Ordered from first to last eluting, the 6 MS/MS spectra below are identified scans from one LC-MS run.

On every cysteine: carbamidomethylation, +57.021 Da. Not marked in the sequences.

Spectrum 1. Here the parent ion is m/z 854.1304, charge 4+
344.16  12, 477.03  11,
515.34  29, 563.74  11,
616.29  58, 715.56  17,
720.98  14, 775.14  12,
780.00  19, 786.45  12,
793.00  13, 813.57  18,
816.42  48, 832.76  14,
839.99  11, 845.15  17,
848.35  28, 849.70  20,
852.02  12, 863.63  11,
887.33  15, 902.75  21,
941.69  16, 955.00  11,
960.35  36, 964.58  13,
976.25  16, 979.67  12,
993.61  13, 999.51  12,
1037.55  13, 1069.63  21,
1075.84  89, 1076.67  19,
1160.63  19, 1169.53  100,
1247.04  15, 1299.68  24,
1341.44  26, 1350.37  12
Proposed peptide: STDDDGYGYFEDRRPSSNCDPYTVTGALVR
Confidence: 0.90
Molecular formula: C144H213N41O54S
Monoisotopic mass: 3412.4902 Da
Precursor mass error: +0.7 ppm
Protein's organism: Caenorhabditis elegans
Identified fragments:
515.34 → y5
616.29 → y6
715.56 → y7
816.42 → y8
849.70 → p-H2O 4+
979.67 → y9
999.51 → y26 3+
1037.55 → y27 3+
1075.84 → y28 3+
1160.63 → b20-H2O 2+
1169.53 → b20 2+
1299.68 → b22 2+
1350.37 → b23 2+

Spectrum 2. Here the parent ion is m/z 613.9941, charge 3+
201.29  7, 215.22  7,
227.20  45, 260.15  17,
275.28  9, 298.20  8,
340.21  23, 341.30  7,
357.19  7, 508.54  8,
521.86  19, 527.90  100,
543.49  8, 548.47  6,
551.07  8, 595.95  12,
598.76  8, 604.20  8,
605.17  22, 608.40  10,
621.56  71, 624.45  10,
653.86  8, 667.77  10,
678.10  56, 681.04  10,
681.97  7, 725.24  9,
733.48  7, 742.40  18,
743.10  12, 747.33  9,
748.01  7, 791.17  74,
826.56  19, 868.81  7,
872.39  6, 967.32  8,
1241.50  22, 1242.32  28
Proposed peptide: GMAPELPEDLYHLVKK
Confidence: 0.99
Molecular formula: C84H134N20O24S
Monoisotopic mass: 1838.9601 Da
Precursor mass error: +0.2 ppm
Protein's organism: Caenorhabditis elegans
Identified fragments:
260.15 → b3
275.28 → y2
357.19 → b4
508.54 → y8 2+
608.40 → p-H2O 3+
621.56 → y10 2+
624.45 → y5
678.10 → y11 2+
733.48 → y12-H2O 2+
742.40 → y12 2+
791.17 → y13 2+
826.56 → y14 2+
1241.50 → y10

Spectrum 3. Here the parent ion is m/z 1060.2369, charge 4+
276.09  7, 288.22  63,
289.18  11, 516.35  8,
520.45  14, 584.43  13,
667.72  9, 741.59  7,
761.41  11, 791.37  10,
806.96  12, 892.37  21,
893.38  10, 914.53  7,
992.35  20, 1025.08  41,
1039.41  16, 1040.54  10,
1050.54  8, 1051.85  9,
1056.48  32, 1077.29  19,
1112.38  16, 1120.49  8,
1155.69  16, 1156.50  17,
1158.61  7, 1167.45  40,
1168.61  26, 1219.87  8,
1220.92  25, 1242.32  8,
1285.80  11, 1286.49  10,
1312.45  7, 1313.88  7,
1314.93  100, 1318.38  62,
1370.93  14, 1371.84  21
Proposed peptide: FRCPEAMFQPSFLGMESAGIHETSYNSIMKCDIDIR
Confidence: 0.90
Molecular formula: C183H281N49O57S5
Monoisotopic mass: 4236.9199 Da
Precursor mass error: -0.3 ppm
Protein's organism: Caenorhabditis elegans
Identified fragments:
276.09 → a2
288.22 → y2
516.35 → y4
520.45 → b8 2+
584.43 → b9 2+
741.59 → y19 3+
761.41 → b6
791.37 → y6
892.37 → b7
893.38 → b7 isotope
992.35 → y26 3+
1039.41 → b8
1040.54 → b8 isotope
1050.54 → y8
1112.38 → y19 2+
1120.49 → b20-NH3 2+ or b20-H2O 2+
1155.69 → y20 2+
1167.45 → b9
1168.61 → b9 isotope
1219.87 → y21 2+
1285.80 → y22 2+
1313.88 → y23 2+
1370.93 → y24 2+

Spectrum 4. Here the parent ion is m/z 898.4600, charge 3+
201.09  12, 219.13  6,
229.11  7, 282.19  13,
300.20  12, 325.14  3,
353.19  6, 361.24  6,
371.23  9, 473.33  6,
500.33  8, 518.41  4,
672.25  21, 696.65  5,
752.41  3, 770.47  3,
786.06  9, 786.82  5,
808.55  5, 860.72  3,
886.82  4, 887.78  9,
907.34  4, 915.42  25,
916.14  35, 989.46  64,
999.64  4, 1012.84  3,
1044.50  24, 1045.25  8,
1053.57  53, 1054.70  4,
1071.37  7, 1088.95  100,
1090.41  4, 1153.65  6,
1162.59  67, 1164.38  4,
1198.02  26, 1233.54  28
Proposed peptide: EVAAFAQFGSDLDASTQQLLNRGVR
Confidence: 0.90
Molecular formula: C116H185N35O39
Monoisotopic mass: 2692.3569 Da
Precursor mass error: +0.5 ppm
Protein's organism: Caenorhabditis elegans
Identified fragments:
201.09 → a2
229.11 → b2
282.19 → b3-H2O
300.20 → b3
353.19 → b4-H2O
371.23 → b4
500.33 → b5-H2O
518.41 → b5
672.25 → y12 2+
786.06 → y14 2+
915.42 → y17 2+
989.46 → y18 2+
1044.50 → y19-H2O 2+ or y19-NH3 2+
1088.95 → y20 2+
1162.59 → y21 2+
1198.02 → y22 2+
1233.54 → y23 2+

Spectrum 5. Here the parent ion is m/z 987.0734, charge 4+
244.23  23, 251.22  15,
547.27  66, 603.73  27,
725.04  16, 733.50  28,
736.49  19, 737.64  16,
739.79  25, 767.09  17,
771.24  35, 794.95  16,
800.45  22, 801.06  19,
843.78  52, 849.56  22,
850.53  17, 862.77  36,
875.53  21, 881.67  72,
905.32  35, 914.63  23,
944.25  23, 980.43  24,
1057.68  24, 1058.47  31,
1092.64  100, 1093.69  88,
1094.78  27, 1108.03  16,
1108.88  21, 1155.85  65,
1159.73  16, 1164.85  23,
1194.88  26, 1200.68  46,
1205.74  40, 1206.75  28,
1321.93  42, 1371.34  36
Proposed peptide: HLQLAVRNDEELNKLLAGVTIAQGGVLPNIQAVLLPK
Confidence: 0.90
Molecular formula: C177H302N50O51
Monoisotopic mass: 3944.2575 Da
Precursor mass error: +1.8 ppm
Identified fragments:
244.23 → y2
251.22 → b2
603.73 → y11 2+
767.09 → b13 2+
800.45 → b7-H2O or b22 3+
881.67 → y8
914.63 → b8-H2O or b26 3+
944.25 → b16 2+
1057.68 → b19 2+
1092.64 → y10
1093.69 → y10 isotope
1108.03 → b20 2+
1155.85 → b21-H2O 2+
1159.73 → b33 3+ or b10-NH3
1164.85 → b21 2+
1205.74 → y11
1206.75 → y11 isotope

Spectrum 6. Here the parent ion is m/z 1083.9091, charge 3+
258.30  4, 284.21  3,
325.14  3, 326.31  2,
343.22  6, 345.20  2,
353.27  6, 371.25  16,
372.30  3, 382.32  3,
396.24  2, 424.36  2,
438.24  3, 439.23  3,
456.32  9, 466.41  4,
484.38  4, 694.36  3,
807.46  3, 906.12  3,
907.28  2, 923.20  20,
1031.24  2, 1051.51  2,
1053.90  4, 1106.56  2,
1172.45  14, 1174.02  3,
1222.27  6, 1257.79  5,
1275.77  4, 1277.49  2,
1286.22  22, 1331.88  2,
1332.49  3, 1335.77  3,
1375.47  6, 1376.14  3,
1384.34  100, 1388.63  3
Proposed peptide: ISLGLPVGAVMNCADNTGAKNLFVISVYGIR
Confidence: 0.90
Molecular formula: C144H237N39O42S2
Monoisotopic mass: 3248.7050 Da
Precursor mass error: +0.2 ppm
Protein's organism: Caenorhabditis elegans
Identified fragments:
343.22 → a4
345.20 → y3
353.27 → b4-H2O
371.25 → b4
372.30 → b4 isotope
456.32 → a5
466.41 → b5-H2O
484.38 → b5
694.36 → y6
807.46 → y7
923.20 → y26 3+
1106.56 → y20 2+
1172.45 → y21 2+ or b23 2+

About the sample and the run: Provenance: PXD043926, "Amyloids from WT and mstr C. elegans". The sample was prepared from Caenorhabditis elegans. The study profiles the amyloid proteome of Caenorhabditis elegans, comparing wild-type (N2) worms with an mstr strain. Amyloids were enriched from young adult worms and analysed by bottom-up proteomics. Conditions of this sample: strain: N2; genotype: wild type; material: whole worms; time: young adult; extract: amyloid enrichment (water-recovered, NaCl-precipitated insoluble fraction). Peptides were produced with trypsin as the protease. MS/MS on Orbitrap Fusion Lumos, fragmentation by HCD. Fragment masses are of low resolution, good to about 0.5 m/z.